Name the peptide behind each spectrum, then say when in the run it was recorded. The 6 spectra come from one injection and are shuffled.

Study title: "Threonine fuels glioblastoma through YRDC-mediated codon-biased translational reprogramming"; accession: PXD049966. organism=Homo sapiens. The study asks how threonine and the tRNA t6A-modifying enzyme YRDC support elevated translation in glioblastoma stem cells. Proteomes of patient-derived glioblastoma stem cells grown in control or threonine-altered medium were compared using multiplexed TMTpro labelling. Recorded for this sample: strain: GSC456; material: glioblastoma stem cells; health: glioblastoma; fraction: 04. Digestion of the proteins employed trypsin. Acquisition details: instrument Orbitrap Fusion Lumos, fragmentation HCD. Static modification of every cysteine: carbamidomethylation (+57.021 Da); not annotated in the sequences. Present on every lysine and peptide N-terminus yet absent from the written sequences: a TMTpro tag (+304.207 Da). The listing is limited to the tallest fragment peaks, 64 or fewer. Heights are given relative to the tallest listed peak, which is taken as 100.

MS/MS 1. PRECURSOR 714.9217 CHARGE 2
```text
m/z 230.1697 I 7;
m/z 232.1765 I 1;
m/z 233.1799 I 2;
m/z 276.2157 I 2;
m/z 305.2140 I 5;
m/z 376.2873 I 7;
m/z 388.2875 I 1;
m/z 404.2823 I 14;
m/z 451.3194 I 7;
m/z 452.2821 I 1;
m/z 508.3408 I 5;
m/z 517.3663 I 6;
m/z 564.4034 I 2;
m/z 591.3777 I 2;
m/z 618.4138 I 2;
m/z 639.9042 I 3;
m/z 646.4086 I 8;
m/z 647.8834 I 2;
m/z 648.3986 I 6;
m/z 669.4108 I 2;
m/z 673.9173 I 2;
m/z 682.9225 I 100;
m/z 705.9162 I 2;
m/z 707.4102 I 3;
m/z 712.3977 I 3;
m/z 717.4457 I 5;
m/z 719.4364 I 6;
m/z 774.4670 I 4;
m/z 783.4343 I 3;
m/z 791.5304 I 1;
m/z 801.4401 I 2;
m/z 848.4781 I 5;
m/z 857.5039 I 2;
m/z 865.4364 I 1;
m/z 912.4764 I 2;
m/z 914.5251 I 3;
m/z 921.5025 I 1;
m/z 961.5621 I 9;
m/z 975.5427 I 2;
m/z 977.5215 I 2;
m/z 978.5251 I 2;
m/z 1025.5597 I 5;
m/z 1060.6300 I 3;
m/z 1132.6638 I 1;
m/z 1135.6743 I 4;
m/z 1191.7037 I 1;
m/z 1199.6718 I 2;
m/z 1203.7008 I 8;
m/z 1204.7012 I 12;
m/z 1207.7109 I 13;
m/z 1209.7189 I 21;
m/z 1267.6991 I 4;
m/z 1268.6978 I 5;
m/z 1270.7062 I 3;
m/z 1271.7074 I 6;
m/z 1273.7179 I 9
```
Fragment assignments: 682.9225 (parent-CH4SO++), 404.2823 (b1), 961.5621 (y7-CH4SO), 646.4086 (b3), 376.2873 (a1), 451.3194 (y1), 517.3663 (b2), 648.3986 (y4-CH4SO), 719.4364 (y5-CH4SO), 305.2140 (intact tag), 508.3408 (y2), 717.4457 (b4), 848.4781 (y6-CH4SO), 1025.5597 (y7), 774.4670 (b5), 783.4343 (y5), 914.5251 (b7-CH4SO), 712.3977 (y4), 857.5039 (b6-CH4SO), 591.3777 (y3-CH4SO), 978.5251 (b7), 912.4764 (y6), 618.4138 (a3), 705.9162 (parent-H2O++), 921.5025 (b6)
Sequence: VLEAGM[+15.9949]GK
Probability correct: 0.98
Elution time: 58.8 minutes

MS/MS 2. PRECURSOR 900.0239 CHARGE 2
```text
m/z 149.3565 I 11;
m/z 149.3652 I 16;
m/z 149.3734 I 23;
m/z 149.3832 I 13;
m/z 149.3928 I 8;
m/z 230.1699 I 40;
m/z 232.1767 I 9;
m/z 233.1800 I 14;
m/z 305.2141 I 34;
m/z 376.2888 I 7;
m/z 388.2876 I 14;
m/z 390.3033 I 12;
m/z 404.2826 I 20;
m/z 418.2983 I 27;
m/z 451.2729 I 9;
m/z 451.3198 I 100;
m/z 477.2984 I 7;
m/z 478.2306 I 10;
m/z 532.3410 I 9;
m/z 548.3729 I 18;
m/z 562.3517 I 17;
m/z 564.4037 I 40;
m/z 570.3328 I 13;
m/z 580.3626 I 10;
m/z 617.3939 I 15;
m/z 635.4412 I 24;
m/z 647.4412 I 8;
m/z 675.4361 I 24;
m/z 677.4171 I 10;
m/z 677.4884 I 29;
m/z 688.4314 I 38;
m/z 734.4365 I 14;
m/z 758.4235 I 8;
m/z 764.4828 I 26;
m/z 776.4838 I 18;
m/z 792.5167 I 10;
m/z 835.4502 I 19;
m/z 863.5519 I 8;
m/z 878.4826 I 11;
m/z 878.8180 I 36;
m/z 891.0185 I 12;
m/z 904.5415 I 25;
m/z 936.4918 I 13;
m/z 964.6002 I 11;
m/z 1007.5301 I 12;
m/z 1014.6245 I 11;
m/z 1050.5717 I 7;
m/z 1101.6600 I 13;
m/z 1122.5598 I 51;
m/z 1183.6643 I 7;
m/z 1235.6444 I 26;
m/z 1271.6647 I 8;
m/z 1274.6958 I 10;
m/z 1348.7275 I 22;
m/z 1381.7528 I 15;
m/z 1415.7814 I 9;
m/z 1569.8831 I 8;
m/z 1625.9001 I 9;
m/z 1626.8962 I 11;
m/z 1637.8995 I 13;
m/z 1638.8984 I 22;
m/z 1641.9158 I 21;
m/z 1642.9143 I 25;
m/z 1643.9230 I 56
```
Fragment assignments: 451.3198 (y1), 1122.5598 (b8), 564.4037 (y2), 305.2141 (intact tag), 677.4884 (y3), 418.2983 (b1), 1235.6444 (b9), 1348.7275 (b10), 835.4502 (b5), 1381.7528 (y10), 936.4918 (b6), 390.3033 (a1), 1007.5301 (b7), 891.0185 (parent-H2O++), 964.6002 (y6), 792.5167 (y4), 532.3410 (b2), 863.5519 (y5)
Sequence: LNSSETADLLK
Probability correct: 0.99
Likely co-fragmented peptide: VSALTQM[+15.9949]ESACVSIHEALK, charge 3, m/z 900.15; its peaks: 562.3517 (b3), 635.4412 (y3), 675.4361 (b4), 764.4828 (y4), 776.4838 (b5), 904.5415 (b6), 1014.6245 (y6), 1101.6600 (y7)
Elution time: 87.1 minutes

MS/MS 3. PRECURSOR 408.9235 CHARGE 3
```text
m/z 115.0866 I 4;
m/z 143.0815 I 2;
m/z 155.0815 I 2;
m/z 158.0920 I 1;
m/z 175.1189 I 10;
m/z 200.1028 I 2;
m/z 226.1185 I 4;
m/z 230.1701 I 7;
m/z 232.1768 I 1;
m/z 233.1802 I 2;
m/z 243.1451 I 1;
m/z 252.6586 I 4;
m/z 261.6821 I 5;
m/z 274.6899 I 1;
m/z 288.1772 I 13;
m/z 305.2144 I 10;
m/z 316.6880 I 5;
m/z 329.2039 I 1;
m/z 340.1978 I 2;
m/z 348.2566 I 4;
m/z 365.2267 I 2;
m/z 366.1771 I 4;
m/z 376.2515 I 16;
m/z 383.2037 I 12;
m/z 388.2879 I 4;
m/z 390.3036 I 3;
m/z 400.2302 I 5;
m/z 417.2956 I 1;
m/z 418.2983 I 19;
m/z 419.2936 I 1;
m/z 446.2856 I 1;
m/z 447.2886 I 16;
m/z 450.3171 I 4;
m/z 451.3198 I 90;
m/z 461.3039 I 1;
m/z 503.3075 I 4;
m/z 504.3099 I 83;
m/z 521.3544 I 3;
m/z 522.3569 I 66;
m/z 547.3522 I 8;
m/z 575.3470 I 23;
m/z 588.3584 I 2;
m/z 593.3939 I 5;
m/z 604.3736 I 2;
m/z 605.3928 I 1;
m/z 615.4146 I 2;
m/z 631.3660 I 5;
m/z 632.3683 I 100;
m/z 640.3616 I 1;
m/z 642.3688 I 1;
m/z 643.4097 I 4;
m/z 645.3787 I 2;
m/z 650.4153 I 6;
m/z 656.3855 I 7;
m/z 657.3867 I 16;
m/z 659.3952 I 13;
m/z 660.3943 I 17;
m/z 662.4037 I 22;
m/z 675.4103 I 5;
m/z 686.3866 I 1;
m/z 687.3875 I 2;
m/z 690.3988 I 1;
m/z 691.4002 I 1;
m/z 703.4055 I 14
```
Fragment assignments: 632.3683 (b5), 451.3198 (y1), 504.3099 (b3), 522.3569 (y2), 575.3470 (b4), 447.2886 (b2), 376.2515 (b1), 703.4055 (b6), 305.2144 (intact tag), 547.3522 (a4), 650.4153 (y4), 261.6821 (y2++), 593.3939 (y3), 675.4103 (a6), 348.2566 (a1), 115.0866 (int(AA-CO)), 143.0815 (int(AA)), 604.3736 (a5), 200.1028 (int(AGA)), 419.2936 (a2)
Sequence: AAGAGAAK
Probability correct: 0.99
Elution time: 33.7 minutes

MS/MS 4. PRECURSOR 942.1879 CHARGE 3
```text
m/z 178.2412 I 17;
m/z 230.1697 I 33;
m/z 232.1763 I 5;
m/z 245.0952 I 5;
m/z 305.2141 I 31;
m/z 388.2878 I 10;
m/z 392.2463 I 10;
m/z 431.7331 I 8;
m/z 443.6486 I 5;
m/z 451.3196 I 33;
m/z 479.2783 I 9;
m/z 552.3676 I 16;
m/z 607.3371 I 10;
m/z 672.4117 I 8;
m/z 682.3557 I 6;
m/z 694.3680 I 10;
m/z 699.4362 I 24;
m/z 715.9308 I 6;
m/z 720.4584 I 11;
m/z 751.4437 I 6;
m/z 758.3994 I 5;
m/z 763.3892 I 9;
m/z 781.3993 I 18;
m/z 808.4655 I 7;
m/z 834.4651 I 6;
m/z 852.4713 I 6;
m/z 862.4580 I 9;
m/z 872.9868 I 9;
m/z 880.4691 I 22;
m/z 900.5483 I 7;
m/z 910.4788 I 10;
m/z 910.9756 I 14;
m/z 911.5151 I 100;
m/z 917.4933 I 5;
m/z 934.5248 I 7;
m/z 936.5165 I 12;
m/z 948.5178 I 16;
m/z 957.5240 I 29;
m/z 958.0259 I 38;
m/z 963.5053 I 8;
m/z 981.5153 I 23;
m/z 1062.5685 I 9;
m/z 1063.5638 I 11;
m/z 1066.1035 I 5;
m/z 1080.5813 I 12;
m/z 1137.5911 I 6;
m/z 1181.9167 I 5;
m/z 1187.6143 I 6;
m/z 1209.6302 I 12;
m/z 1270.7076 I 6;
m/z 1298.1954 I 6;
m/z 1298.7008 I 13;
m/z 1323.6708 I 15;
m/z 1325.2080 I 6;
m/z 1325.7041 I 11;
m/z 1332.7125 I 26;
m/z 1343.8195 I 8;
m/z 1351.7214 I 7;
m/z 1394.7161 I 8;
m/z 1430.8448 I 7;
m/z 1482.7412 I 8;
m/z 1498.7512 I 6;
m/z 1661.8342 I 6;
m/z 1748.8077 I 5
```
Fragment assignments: 911.5151 (y5), 958.0259 (b13++ 13C), 451.3196 (y1), 305.2141 (intact tag), 957.5240 (b13++), 699.4362 (y3), 981.5153 (b7), 880.4691 (b6), 781.3993 (b5), 552.3676 (y2), 948.5178 (b13-H2O++), 1323.6708 (b10), 1209.6302 (b9), 1080.5813 (b8), 936.5165 (parent-NH3+++), 1063.5638 (b15++), 607.3371 (b3), 694.3680 (b4), 392.2463 (b1), 872.9868 (y10++), 1062.5685 (b8-H2O), 479.2783 (b2), 763.3892 (b5-H2O), 862.4580 (b6-H2O), 1343.8195 (y6), 963.5053 (b7-H2O), 672.4117 (y6++), 1394.7161 (b11), 1430.8448 (y7), 808.4655 (y9++), 715.9308 (y7++), 852.4713 (a6), 751.4437 (y8++), 1187.6143 (b17++), 1066.1035 (y14++)
Sequence: SSQSSVTVENASKPDFTK
Probability correct: 0.99
Elution time: 69.3 minutes

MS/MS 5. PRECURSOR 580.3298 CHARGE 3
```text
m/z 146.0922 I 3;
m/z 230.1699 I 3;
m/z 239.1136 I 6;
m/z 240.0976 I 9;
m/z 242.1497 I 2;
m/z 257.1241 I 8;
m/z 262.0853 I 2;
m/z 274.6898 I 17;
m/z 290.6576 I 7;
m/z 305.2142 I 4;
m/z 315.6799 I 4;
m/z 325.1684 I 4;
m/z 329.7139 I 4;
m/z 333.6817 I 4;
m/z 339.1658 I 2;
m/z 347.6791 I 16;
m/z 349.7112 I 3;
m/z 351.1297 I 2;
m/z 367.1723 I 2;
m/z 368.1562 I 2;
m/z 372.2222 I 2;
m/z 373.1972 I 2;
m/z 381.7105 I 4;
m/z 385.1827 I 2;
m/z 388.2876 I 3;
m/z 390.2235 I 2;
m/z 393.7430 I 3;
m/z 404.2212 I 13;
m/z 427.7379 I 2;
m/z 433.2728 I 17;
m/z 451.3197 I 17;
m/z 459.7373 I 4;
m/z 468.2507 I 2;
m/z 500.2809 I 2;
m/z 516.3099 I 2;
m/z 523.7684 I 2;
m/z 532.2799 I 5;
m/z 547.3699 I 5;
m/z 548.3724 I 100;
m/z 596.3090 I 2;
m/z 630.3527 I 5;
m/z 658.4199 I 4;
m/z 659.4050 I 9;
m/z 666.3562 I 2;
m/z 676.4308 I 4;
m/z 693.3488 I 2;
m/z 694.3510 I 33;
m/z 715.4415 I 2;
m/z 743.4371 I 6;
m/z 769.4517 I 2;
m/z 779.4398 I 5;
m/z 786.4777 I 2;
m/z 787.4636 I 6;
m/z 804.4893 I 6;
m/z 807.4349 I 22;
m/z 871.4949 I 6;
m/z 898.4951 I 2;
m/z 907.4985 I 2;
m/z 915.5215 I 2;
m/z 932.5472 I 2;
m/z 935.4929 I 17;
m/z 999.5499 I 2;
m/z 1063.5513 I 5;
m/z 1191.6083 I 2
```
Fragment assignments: 548.3724 (y2), 694.3510 (b3), 807.4349 (b4), 451.3197 (y1), 935.4929 (b5), 274.6898 (y2++), 433.2728 (b1), 659.4050 (y3-NH3), 257.1241 (int(QQ)), 787.4636 (y4-NH3), 743.4371 (b4-CH4SO), 871.4949 (b5-CH4SO), 804.4893 (y4), 630.3527 (b3-CH4SO), 779.4398 (a4), 1063.5513 (b6), 658.4199 (y3-H2O), 305.2142 (intact tag), 676.4308 (y3), 516.3099 (b2-CH4SO), 915.5215 (y5-NH3), 999.5499 (b6-CH4SO), 907.4985 (a5), 666.3562 (a3), 932.5472 (y5), 786.4777 (y4-H2O), 242.1497 (int(LQ)), 1191.6083 (b7), 262.0853 (int(M[+15.9949]N)), 385.1827 (int(QQQ))
Sequence: QM[+15.9949]NLQQQPK
Probability correct: 0.99
Elution time: 41.9 minutes

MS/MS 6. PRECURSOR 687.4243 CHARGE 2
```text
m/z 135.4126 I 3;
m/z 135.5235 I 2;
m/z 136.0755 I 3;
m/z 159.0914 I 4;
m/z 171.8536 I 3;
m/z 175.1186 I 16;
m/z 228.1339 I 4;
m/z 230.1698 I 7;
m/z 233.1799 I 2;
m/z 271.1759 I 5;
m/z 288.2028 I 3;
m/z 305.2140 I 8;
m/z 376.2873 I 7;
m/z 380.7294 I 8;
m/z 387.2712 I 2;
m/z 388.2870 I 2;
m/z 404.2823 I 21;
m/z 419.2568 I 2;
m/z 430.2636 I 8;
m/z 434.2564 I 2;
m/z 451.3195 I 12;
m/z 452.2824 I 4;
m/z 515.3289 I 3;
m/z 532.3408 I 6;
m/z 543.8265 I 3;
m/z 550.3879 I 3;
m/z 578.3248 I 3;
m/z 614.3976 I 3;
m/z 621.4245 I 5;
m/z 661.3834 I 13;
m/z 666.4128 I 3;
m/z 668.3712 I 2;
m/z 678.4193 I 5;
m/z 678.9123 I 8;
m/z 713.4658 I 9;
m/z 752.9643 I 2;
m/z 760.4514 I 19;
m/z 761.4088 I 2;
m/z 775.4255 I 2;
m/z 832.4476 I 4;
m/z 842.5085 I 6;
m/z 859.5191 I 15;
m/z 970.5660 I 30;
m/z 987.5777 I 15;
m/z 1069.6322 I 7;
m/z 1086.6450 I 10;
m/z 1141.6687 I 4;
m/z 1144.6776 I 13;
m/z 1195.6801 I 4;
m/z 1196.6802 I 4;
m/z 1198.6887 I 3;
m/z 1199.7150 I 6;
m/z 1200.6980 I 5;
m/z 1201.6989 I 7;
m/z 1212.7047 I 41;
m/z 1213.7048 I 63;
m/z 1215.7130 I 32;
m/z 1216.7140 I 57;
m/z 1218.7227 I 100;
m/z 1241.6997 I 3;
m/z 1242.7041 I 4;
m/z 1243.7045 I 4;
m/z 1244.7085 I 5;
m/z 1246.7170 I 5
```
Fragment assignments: 970.5660 (y8), 404.2823 (b1), 760.4514 (b4), 175.1186 (y1), 859.5191 (b5), 987.5777 (b6), 661.3834 (b3), 1086.6450 (b7), 713.4658 (y6), 678.9123 (parent-NH3++), 305.2140 (intact tag), 376.2873 (a1), 842.5085 (y7), 532.3408 (b2), 678.4193 (parent-H2O++), 271.1759 (y2-NH3), 614.3976 (y5), 288.2028 (y2), 515.3289 (y4), 387.2712 (y3)
Sequence: VQEVVQVLR
Probability correct: 0.99
Elution time: 88.3 minutes